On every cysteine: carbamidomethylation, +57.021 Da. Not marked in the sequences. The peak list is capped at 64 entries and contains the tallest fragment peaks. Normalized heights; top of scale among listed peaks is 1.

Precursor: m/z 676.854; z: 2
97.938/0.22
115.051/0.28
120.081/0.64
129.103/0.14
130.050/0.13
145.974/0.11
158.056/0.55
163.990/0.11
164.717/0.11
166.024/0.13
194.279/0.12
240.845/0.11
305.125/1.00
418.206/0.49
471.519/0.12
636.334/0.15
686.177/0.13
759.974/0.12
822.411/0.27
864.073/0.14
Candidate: [Carbamyl]-NFLLWVQDFK (probable)
Modified residues: carbamylation on the N-terminus; Molecular formula: C66H93N15O16; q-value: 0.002; Protein match: Rab GDP dissociation inhibitor (NEMVEDRAFT_v1g163393, A7RW44); Species: Nematostella vectensis; Precursor neutral mass: 1351.693 Da
Identified fragments:
mz,ion
120.08,imm(F)
129.10,y1-H2O
158.06,b1
305.13,b2
418.21,b3
636.33,y5
822.41,y6

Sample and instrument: Sample organism: Nematostella vectensis. The digest was prepared with trypsin. The experiment used Q Exactive as its mass spectrometer. Fragments with a clear isotope pattern were recalculated as singly charged ions.